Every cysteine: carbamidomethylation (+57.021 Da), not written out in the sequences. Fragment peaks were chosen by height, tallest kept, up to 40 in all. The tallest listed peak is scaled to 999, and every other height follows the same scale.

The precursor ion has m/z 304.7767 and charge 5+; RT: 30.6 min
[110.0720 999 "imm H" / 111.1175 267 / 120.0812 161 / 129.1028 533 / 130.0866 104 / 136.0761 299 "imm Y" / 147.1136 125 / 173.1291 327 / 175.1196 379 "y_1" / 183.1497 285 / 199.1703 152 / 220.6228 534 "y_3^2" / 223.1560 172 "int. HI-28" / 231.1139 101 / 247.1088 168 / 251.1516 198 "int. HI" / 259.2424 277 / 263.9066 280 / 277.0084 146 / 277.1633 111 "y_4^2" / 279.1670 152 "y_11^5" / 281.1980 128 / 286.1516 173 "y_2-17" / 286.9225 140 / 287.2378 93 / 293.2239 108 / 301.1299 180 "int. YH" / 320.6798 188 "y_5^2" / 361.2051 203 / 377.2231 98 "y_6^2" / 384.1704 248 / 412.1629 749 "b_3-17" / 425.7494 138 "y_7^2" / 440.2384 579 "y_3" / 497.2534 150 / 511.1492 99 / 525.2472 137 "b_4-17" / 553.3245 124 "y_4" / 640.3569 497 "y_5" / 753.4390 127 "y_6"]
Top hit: QYHIKPLSLHQR
ID confidence: firm
Other contenders: nothing close
Modifications: none; Error: +3.4 ppm; Precursor neutral mass: 1518.847 Da

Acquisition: The sample was sourced from Homo sapiens. Proteins were proteolysed with trypsin. Peptides were fragmented with HCD.